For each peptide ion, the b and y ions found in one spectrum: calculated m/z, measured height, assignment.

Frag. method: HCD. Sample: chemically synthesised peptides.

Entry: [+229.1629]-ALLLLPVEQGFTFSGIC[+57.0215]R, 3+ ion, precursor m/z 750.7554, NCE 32
175.119; 110 = y1
301.207; 10 = b1
335.150; 60 = y2
414.291; 40 = b2
505.255; 130 = y4
527.375; 200 = b3
592.287; 170 = y5
640.460; 569 = b4
739.356; 190 = y6
749.361; 60 = y13(2+)
753.544; 999 = b5
840.403; 270 = y7
949.665; 100 = b7
987.472; 140 = y8
1044.493; 310 = y9
1078.707; 80 = b8
1172.552; 100 = y10
1206.766; 20 = b9
1263.787; 20 = b10
1301.594; 100 = y11
1400.663; 30 = y12
1497.715; 50 = y13

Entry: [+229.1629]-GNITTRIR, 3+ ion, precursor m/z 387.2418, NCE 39
175.119; 509 = y1
222.656; 20 = y3(2+)
273.180; 30 = y4(2+)
287.192; 180 = b1
288.203; 170 = y2
323.703; 30 = y5(2+)
380.245; 40 = y6(2+)
401.235; 999 = b2
436.761; 70 = b6(2+)
437.267; 90 = y7(2+)
444.304; 10 = y3
514.319; 220 = b3
545.352; 30 = y4
615.366; 40 = b4
646.399; 50 = y5
716.414; 20 = b5

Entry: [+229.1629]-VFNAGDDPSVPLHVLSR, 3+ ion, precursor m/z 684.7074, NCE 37
175.119; 60 = y1
262.151; 30 = y2
306.185; 220 = y5(2+)
329.239; 140 = b1
362.727; 30 = y6(2+)
375.235; 100 = y3
411.253; 170 = y7(2+)
460.787; 20 = y8(2+)
474.303; 160 = y4
476.307; 120 = b2
552.830; 30 = y10(2+)
590.350; 240 = b3
611.362; 210 = y5
661.387; 140 = b4
718.409; 60 = b5
724.446; 100 = y6
821.499; 999 = y7
833.435; 210 = b6
920.568; 60 = y8
948.462; 639 = b7
1007.600; 90 = y9
1045.515; 10 = b8
1104.652; 80 = y10
1132.547; 90 = b9
1231.616; 20 = b10

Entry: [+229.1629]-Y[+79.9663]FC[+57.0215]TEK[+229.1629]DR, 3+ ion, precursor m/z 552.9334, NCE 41
175.119; 999 = y1
290.146; 70 = y2
324.206; 140 = y3(2+)
388.727; 60 = y4(2+)
439.251; 70 = y5(2+)
473.200; 330 = b1
519.266; 40 = y6(2+)
592.800; 90 = y7(2+)
620.268; 180 = b2
647.404; 10 = y3
684.327; 40 = b6(2+)
741.841; 160 = b7(2+)
776.446; 10 = y4
780.299; 50 = b3
877.494; 20 = y5
881.347; 20 = b4
1010.389; 30 = b5

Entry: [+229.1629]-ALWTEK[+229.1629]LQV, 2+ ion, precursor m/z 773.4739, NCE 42
301.207; 999 = b1
414.291; 789 = b2
594.363; 260 = b6(2+)
600.371; 290 = b3
650.905; 90 = b7(2+)
701.418; 250 = b4
714.934; 50 = b8(2+)
716.487; 130 = y4
830.461; 220 = b5
845.529; 80 = y5
946.577; 120 = y6
1132.656; 80 = y7
1245.740; 40 = y8

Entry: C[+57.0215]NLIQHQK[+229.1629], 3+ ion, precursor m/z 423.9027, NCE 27
275.081; 420 = b2
321.200; 669 = y3(2+)
376.276; 599 = y1
383.687; 90 = b6(2+)
385.230; 390 = y4(2+)
388.165; 240 = b3
441.772; 609 = y5(2+)
498.314; 999 = y6(2+)
504.334; 619 = y2
555.335; 470 = y7(2+)
641.393; 310 = y3

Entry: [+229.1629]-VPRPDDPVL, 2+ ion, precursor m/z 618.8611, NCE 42
132.102; 10 = y1
231.170; 30 = y2
328.223; 30 = y3
329.239; 260 = b1
340.226; 10 = b4(2+)
397.740; 589 = b5(2+)
454.745; 30 = y8(2+)
455.253; 999 = b6(2+)
503.780; 60 = b7(2+)
553.314; 20 = b8(2+)
582.393; 10 = b3
655.330; 20 = y6
794.472; 20 = b5
908.484; 60 = y8
909.499; 60 = b6

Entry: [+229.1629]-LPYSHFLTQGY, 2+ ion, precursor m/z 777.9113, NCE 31
182.081; 70 = y1
239.103; 20 = y2
343.254; 270 = b1
367.161; 70 = y3
414.234; 999 = b5(2+)
440.307; 20 = b2
468.209; 60 = y4
487.768; 799 = b6(2+)
544.311; 340 = b7(2+)
594.834; 190 = b8(2+)
603.370; 160 = b3
658.864; 150 = b9(2+)
687.374; 150 = b10(2+)
690.402; 509 = b4
728.361; 20 = y6
827.461; 410 = b5
865.420; 20 = y7
974.530; 250 = b6
1087.614; 150 = b7
1188.661; 50 = b8
1212.568; 40 = y10

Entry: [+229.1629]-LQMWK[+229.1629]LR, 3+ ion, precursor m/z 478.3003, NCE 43
175.119; 999 = y1
288.203; 120 = y2
343.254; 519 = b1
416.274; 30 = y4(2+)
471.313; 829 = b2
481.794; 60 = y5(2+)
545.823; 150 = y6(2+)
573.349; 310 = b5(2+)
602.353; 470 = b3
645.461; 30 = y3
788.433; 150 = b4
831.540; 40 = y4
962.581; 70 = y5
1090.639; 30 = y6

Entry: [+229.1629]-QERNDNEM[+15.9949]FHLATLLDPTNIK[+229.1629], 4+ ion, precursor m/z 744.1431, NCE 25
376.276; 214 = y1
401.255; 500 = y5(2+)
458.769; 71 = y6(2+)
489.360; 71 = y2
577.609; 71 = b12(3+)
603.403; 143 = y3
611.291; 143 = b13(3+)
648.986; 214 = b14(3+)
686.681; 143 = b15(3+)
725.023; 999 = b16(3+)
801.503; 571 = y5
916.530; 214 = y6
1029.517; 143 = b15(2+)
1087.031; 428 = b16(2+)

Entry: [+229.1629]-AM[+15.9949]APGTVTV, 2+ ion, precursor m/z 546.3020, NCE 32
118.086; 80 = y1
219.134; 999 = y2
301.207; 30 = b1
318.202; 30 = y3
448.243; 110 = b2
519.280; 719 = b3
573.324; 40 = y6
673.354; 160 = b5
774.402; 739 = b6
873.470; 519 = b7
974.518; 40 = b8